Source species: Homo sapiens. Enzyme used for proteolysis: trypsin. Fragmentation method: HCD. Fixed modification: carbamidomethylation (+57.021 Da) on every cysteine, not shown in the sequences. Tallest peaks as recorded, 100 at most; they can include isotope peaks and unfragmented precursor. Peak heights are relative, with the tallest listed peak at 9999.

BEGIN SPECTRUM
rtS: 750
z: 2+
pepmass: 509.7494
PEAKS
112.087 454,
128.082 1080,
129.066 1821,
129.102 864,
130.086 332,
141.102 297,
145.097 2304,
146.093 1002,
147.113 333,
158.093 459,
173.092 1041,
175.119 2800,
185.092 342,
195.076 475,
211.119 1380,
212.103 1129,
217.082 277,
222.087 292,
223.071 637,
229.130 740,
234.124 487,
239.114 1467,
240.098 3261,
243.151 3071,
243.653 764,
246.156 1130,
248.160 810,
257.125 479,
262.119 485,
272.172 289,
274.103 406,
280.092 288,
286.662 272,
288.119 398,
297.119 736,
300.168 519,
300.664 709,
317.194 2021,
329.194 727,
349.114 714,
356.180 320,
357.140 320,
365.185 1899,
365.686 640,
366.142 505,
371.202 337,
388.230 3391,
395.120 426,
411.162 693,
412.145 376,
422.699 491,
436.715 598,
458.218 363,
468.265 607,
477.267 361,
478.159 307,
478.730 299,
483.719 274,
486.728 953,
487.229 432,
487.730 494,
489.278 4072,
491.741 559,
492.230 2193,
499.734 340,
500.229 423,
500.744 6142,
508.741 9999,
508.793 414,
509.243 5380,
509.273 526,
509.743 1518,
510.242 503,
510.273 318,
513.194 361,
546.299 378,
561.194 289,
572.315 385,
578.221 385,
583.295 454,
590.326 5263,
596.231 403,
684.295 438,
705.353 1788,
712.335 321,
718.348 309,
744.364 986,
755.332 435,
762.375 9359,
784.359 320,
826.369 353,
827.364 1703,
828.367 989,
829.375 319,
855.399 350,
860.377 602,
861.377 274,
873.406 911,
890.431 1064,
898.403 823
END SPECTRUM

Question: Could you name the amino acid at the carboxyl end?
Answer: The residue is arginine (R).

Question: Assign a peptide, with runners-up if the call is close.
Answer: QQGDTTAAAR, 0.99

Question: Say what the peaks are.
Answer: 762.38 y8; 500.74 p-H2O 2+; 590.33 y6; 489.28 y5; 388.23 y4; 240.10 b2-NH3; 175.12 y1; 145.10 TA-CO internal; 317.19 y3; 705.35 y7; 239.11 b2-H2O; 246.16 y2; 890.43 y9; 173.09 TA internal; 744.36 y8-H2O; 873.41 y9-NH3; 229.13 a2; 297.12 b3-NH3; 411.16 b4-H2O; 436.72 y9-H2O 2+; 300.17 y3-NH3; 257.13 b2; 158.09 y1-NH3; 112.09 immonium R-NH3; 684.30 b7-H2O; 755.33 b8-H2O; 274.10 GDT internal; 572.32 y6-H2O; 412.15 b4-NH3; 513.19 b5-NH3; 826.37 b9-H2O; 371.20 y4-NH3; 217.08 DT internal; 286.66 y6-H2O 2+